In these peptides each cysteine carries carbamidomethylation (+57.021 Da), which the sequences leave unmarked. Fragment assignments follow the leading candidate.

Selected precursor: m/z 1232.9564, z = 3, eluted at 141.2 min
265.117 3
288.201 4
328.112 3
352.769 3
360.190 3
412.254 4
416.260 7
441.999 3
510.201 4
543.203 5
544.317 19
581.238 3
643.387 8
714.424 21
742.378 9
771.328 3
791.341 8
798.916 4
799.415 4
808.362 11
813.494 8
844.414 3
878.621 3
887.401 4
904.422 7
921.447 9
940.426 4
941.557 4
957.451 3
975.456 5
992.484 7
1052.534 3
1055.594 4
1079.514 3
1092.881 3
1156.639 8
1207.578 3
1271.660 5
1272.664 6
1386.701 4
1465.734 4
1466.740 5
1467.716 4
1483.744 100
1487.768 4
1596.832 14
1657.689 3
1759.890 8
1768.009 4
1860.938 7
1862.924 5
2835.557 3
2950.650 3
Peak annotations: y2 +LR at 288.201; y3 +Q at 416.260; y4 +Q at 544.317; y5 +V at 643.387; y6 +A at 714.424; y7 +V at 813.494; y8 +Q at 941.557; y9 +N at 1055.594; y10 +T at 1156.639; y11 +N[+0.9840] at 1271.660; y12 +D at 1386.701; y13 +P at 1483.744; y13++ at 742.378; y14 +L at 1596.832; y14++ at 798.916; y15 +Y at 1759.890; y16 +T at 1860.938; b4 at 510.201; b5 +A at 581.238; b7 +NL at 808.362; b8 +L at 921.447; b9 +A at 992.484; b10 +S at 1079.514; b11 +Q at 1207.578; y13-H2O at 1465.734; b7-NH3 at 791.341; b8-NH3 at 904.422; b9-NH3 at 975.456; internal TY at 265.117; internal PDN[+0.9840] at 328.112; internal ANLL at 412.254; internal PDN[+0.9840]TN at 543.203; y14++ 13C at 799.415; y11 13C at 1272.664; y13-H2O 13C at 1466.740
First choice: MSQYANLLASQGSLSTAITYLPDN[+0.9840]TNQVAVQQLR [99%]
Molecular formula: C159H258N44O55S | Theoretical neutral mass: 3695.8465 Da | Precursor error: +0.2 ppm | Matched intensity: 84% | Protein match: Protein transport protein Sec31A (SEC31A, A0A671WPR0) | Position in protein: 944-977 | Neutral mass: 3695.847 Da | Residues whose order the peaks leave open: M1-Y4, N6-L7, G12-I18, L33-R34

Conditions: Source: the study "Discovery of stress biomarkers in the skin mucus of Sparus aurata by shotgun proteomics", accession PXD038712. Origin (species): Sparus aurata. Protein digestion was performed with trypsin. Instrument used: Q Exactive.